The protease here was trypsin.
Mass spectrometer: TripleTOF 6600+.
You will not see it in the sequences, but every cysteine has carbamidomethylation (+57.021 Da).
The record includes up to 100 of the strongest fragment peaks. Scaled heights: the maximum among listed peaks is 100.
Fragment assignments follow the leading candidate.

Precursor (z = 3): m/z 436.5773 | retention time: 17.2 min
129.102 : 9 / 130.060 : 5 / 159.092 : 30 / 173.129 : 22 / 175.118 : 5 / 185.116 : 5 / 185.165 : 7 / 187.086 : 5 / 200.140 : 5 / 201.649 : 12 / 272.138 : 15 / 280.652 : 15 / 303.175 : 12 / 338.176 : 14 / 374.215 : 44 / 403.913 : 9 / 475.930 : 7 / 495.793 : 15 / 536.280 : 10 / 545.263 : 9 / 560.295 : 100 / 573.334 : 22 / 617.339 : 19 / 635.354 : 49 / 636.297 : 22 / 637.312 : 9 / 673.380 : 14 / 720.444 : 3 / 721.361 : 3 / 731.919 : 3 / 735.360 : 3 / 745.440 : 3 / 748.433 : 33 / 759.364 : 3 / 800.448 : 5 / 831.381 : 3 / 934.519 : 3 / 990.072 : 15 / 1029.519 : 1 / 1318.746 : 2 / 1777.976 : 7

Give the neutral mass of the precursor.
The expression (m/z − 1.00728) × 3 evaluates to 1306.710 Da.

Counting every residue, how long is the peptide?
11 residues long.

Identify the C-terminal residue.
It is arginine (R).

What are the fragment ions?
175.118 y1, 303.175 y2, 374.215 y3, 560.295 y4, 280.652 y4++, 673.380 y5, 338.176 b3, 536.280 b5, 635.354 b6, 748.433 b7, 934.519 b8, 272.138 y4-NH3++, 617.339 b6-H2O, 173.129 a2, 720.444 a7, 159.092 immonium W

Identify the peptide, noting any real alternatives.
TVHPTVLWAQR
Probability: 0.99

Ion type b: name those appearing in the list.
b3, b5, b6, b7 and b8.

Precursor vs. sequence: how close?
m/z (calc) = 436.5788; error = -3.5 ppm.